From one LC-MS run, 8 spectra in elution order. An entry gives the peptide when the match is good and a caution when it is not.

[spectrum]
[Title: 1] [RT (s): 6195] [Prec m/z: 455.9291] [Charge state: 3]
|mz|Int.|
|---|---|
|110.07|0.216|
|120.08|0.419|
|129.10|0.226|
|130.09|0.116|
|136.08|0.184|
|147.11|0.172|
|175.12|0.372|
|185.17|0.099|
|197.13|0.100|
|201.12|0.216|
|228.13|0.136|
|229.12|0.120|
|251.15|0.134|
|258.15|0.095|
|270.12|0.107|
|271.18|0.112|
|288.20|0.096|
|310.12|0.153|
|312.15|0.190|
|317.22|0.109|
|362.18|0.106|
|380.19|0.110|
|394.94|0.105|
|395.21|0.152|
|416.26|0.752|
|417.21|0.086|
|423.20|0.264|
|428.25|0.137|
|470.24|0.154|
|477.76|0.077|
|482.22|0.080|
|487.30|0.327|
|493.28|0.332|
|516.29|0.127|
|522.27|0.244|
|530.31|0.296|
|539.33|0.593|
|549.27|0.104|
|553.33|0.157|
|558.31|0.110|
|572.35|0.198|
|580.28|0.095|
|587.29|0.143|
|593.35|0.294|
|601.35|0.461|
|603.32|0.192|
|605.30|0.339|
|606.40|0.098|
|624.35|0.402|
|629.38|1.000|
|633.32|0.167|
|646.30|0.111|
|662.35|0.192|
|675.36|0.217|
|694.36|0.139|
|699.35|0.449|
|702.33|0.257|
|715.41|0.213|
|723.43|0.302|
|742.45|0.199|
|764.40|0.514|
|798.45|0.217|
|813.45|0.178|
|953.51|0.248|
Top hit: HGDIVTLGGVGALR at M+1 (99%)
Intensity explained: 30%; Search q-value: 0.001; Stretches of unproven order: H1-D3, G9-V10, G11-A12
Labelled peaks:
y1: 175.12
y2: 288.20
y4: 416.26
y6: 572.35
y7: 629.38
y8: 742.45
b3: 310.12
b4: 423.20
b5: 522.27
y2-NH3: 271.18
b6-H2O: 605.30
a4: 395.21
internal LGG: 228.13
immonium H: 110.07

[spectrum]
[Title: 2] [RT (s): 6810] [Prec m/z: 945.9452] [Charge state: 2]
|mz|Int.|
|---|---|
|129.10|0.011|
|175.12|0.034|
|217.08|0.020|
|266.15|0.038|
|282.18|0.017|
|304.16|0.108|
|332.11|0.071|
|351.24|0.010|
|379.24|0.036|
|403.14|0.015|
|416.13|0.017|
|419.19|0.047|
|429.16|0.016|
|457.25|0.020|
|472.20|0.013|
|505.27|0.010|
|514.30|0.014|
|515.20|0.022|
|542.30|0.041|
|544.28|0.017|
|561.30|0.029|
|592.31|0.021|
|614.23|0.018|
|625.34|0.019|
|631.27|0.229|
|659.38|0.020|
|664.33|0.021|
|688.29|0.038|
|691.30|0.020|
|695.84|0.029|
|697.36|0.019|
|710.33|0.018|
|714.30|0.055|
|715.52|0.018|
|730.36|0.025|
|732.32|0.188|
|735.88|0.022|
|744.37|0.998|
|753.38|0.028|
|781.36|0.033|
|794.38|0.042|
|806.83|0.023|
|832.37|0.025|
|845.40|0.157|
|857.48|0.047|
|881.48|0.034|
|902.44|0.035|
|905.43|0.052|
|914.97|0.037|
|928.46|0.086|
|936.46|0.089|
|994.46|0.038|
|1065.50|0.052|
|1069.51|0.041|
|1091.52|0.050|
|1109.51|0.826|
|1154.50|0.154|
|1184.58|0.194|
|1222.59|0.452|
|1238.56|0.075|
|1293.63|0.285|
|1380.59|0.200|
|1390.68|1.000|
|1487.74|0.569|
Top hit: TDDAPPALYTLTPDDER at M+1 (99%)
Intensity explained: 76%; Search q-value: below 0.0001; Species: Toxoplasma gondii; Stretches of unproven order: T1-D2, Y9-T10, P13-D14
Labelled peaks:
y1: 175.12
y2: 304.16
y3: 419.19
y5: 631.27
y6: 732.32
y7: 845.40
y9: 1109.51
y10: 1222.59
y11: 1293.63
y12: 1390.68
y12++: 695.84
y13: 1487.74
y13++: 744.37
b2: 217.08
b3: 332.11
b4: 403.14
b8: 781.36
y6-H2O: 714.30
a8: 753.38
internal APP: 266.15
internal PAL: 282.18
internal PPAL: 379.24
internal TPDD: 429.16
internal PPALY: 542.30
internal PALYTL: 659.38

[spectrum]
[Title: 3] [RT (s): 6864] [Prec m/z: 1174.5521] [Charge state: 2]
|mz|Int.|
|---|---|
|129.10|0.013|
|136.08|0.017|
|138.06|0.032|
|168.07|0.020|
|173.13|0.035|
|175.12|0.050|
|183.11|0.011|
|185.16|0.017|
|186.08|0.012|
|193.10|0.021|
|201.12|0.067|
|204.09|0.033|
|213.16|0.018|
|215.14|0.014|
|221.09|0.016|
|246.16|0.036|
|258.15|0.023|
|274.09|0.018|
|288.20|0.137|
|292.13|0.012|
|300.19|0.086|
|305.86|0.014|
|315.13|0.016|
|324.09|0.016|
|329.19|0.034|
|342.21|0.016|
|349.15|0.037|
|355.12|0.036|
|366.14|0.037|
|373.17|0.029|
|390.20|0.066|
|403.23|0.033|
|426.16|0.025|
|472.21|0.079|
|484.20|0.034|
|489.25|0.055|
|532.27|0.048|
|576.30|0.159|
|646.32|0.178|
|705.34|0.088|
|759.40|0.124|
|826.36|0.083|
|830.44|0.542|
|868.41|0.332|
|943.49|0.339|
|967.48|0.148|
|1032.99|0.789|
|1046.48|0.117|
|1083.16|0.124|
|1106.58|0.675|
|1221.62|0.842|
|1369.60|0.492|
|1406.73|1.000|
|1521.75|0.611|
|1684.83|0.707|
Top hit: TVVLEDGTYGTEDVYESVNEK at M+1 (90%)
Intensity explained: 18%; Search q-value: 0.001; Stretches of unproven order: T1-V2, L4-Y9, G10-D13, S17-V18, N19-K21
Labelled peaks:
y3: 390.20
y5: 576.30
y6: 705.34
y7: 868.41
y8: 967.48
y12: 1369.60
b2: 201.12
b3: 300.19
y1-H2O: 129.10
y2-H2O: 258.15
y3-NH3: 373.17
b2-H2O: 183.11
a2: 173.13
immonium Y: 136.08

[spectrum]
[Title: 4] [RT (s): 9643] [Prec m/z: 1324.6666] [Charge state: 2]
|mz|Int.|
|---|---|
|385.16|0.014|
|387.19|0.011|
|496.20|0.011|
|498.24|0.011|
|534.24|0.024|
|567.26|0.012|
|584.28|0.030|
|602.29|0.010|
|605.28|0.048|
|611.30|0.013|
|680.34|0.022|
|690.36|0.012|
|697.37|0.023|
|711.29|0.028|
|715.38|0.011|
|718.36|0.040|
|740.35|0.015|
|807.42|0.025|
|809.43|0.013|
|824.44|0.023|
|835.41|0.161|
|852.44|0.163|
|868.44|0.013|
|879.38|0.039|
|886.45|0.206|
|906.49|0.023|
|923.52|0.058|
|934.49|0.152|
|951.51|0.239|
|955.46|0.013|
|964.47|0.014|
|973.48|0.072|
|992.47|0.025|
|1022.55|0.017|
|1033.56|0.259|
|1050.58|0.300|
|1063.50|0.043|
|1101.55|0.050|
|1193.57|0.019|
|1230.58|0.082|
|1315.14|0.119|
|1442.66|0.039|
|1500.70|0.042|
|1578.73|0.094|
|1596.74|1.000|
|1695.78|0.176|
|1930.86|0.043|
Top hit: QLC[Carbamidomethyl]LSLHVVPGPDEQSPALAEEEK at M+2 (99%)
Intensity explained: 90%; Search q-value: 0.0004; Stretches of unproven order: Q1-S5, P10-G11, P12-D13, P17-A18, E21-K24
Labelled peaks:
y4: 534.24
y5: 605.28
y6: 718.36
y8: 886.45
y9: 973.48
y10: 1101.55
y11: 1230.58
y13: 1442.66
y15: 1596.74
y16: 1695.78
b5: 602.29
b6: 715.38
b7: 852.44
b8: 951.51
b9: 1050.58
y3-H2O: 387.19
y8-H2O: 868.44
y9-H2O: 955.46
y15-H2O: 1578.73
b3-NH3: 385.16
b4-NH3: 498.24
b5-H2O: 584.28
b6-H2O: 697.37
b7-NH3: 835.41
b8-NH3: 934.49
b9-NH3: 1033.56
a7: 824.44
a8: 923.52
parent-NH3++: 1315.14
internal PGPDE: 496.20
internal PALAEE: 611.30

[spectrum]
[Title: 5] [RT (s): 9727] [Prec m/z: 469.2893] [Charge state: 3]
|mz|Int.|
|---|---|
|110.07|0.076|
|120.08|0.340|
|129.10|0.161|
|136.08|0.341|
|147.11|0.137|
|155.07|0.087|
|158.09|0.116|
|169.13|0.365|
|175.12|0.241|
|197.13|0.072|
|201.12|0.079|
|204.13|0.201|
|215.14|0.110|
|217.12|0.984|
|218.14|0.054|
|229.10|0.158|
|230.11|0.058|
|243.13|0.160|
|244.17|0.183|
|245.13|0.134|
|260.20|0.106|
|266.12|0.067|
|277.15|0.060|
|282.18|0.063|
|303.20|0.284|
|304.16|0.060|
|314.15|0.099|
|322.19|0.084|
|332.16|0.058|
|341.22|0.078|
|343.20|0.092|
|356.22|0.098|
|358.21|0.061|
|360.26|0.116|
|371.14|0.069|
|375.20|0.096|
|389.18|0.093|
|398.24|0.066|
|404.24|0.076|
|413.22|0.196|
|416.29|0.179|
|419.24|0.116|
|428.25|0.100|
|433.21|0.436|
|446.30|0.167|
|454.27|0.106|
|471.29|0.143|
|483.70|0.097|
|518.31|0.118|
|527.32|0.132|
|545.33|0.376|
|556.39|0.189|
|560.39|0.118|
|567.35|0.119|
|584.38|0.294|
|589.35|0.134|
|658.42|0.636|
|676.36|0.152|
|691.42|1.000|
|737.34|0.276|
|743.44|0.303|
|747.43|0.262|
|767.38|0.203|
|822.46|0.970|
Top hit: KLTQLYLEIVGK at M+1 (99%)
Intensity explained: 28%; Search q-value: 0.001; Stretches of unproven order: K1-Q4
Labelled peaks:
y1: 147.11
y2: 204.13
y3: 303.20
y4: 416.29
y5: 545.33
y6: 658.42
b4: 471.29
b5: 584.38
b6: 747.43
y1-H2O: 129.10
y5-H2O: 527.32
b4-NH3: 454.27
b5-NH3: 567.35
internal LTQ: 343.20
internal LEI: 356.22
immonium Y: 136.08

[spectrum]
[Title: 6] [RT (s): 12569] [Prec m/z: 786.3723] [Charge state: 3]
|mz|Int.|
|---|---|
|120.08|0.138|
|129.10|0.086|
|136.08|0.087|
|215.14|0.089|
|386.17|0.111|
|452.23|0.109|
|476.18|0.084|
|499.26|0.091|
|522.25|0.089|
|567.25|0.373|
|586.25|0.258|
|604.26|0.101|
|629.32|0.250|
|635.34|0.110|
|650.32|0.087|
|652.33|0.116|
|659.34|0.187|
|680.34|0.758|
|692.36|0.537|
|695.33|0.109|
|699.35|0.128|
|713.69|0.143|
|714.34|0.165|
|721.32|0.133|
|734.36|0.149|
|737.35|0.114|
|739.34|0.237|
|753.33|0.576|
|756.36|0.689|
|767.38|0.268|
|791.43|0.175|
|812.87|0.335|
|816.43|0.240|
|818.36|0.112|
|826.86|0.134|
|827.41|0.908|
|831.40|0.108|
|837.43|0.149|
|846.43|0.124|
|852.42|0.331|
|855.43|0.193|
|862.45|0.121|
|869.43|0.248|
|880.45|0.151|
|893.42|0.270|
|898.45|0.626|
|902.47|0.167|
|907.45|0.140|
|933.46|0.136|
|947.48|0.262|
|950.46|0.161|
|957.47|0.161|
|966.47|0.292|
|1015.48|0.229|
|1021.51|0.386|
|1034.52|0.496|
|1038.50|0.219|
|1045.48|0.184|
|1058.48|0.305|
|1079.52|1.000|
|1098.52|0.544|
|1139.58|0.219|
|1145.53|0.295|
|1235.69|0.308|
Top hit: SGHAVDIFAC[Carbamidomethyl]SLDQVGLYEM[Oxidation]K at M+1 (99%)
Intensity explained: 47%; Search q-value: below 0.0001; Species: Toxoplasma gondii; Stretches of unproven order: S1-V5, S11-L12, D13-Q14, Y18-K21
Labelled peaks:
y4: 586.25
y5: 699.35
y6: 756.36
y7: 855.43
y9: 1098.52
b5: 452.23
b6: 567.25
b7: 680.34
b8: 827.41
b9: 898.45
b10: 1058.48
y1-H2O: 129.10
y4-CH4SO: 522.25
y5-CH4SO: 635.34
y6-CH4SO: 692.36
y6-NH3: 739.34
y7-CH4SO: 791.43
y7-H2O: 837.43
y8-NH3: 966.47
y9-CH4SO: 1034.52
y12-NH3++: 721.32
internal C[Carbamidomethyl]SLD: 476.18
immonium F: 120.08
immonium Y: 136.08

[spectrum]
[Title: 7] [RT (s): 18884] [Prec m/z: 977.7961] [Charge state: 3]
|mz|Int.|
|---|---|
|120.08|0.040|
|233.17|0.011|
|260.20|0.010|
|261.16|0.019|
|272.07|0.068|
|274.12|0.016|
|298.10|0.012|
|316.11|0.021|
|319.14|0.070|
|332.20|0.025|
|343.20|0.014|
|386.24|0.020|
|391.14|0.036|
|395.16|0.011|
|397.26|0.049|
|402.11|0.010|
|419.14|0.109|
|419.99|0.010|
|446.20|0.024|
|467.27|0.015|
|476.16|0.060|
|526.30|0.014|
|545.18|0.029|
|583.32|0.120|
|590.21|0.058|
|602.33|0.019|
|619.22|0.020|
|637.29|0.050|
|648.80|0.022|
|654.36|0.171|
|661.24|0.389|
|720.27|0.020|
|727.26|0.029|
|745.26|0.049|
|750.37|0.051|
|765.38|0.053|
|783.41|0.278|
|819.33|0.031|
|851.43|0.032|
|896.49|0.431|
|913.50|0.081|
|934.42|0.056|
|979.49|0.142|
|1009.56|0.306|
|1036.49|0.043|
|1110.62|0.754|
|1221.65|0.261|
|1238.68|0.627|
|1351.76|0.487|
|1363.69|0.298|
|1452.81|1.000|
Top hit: C[Carbamidomethyl]Q[Ammonia-loss]FGNATSSEGEEVTLQTLLEAGEHLK (75%)
Labelled peaks:
y2: 260.20
y3: 397.26
y4: 526.30
y5: 583.32
y6: 654.36
y7: 783.41
y8: 896.49
y9: 1009.56
y10: 1110.62
y11: 1238.68
y12: 1351.76
y13: 1452.81
b2: 272.07
b3: 419.14
b4: 476.16
b5: 590.21
b6: 661.24
y7-H2O: 765.38
y11-NH3: 1221.65
b3-NH3: 402.11
b7-NH3: 745.26
a3: 391.14
internal EGE-H2O: 298.10
internal EGE: 316.11
internal FGN: 319.14
internal TLQ: 343.20
immonium F: 120.08

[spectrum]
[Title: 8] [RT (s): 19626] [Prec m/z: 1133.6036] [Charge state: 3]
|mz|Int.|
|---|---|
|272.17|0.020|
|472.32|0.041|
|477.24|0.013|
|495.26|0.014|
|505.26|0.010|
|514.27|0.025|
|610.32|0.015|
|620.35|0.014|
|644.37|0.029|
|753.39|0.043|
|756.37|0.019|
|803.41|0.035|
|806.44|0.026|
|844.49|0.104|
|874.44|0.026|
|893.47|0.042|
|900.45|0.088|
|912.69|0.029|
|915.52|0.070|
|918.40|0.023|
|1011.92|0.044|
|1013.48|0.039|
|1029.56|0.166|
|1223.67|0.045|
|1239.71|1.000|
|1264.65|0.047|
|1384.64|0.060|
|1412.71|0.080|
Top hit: SASAPVPPVSPGFAFPSVTSC[Carbamidomethyl]LPLNASIGDIALR at M+3 (90%)
Intensity explained: 74%; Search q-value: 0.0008; Stretches of unproven order: S1-P7, P8-V9, P11-F15, P16-L22, P23-L24, S27-I28, G29-D30, I31-R34
Labelled peaks:
y4: 472.32
y6: 644.37
y8: 844.49
y9: 915.52
y10: 1029.56
y12: 1239.71
y12++: 620.35
b7: 610.32
b9: 806.44
b10: 893.47
b15: 1412.71
b6-H2O: 495.26

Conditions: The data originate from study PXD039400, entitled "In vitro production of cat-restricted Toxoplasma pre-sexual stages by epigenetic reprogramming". The study's record names Homo sapiens and Toxoplasma gondii RH. The study tests whether the transcription factors AP2XII-1 and AP2XI-2 repress merozoite genes in Toxoplasma tachyzoites. Human fibroblasts were infected with an RH strain in which both factors carry auxin-inducible degrons. The cells were treated with indole-3-acetic acid for 24, 32 or 48 h or mock-treated, and whole-proteome changes were measured in three biological replicates per condition. Recorded for this sample: strain: RH AP2XII-1 mAID / AP2XI-2 mAID; material: infected human foreskin fibroblast cells; genotype: AP2XII-1 and AP2XI-2 conditional double knockdown (auxin-inducible degron); treatment: indole-3-acetic acid (AP2 depletion); time: 48 h; medium: DMEM with 10% fetal bovine serum. Proteolysis was carried out with trypsin. The measurements were made on Q Exactive HF.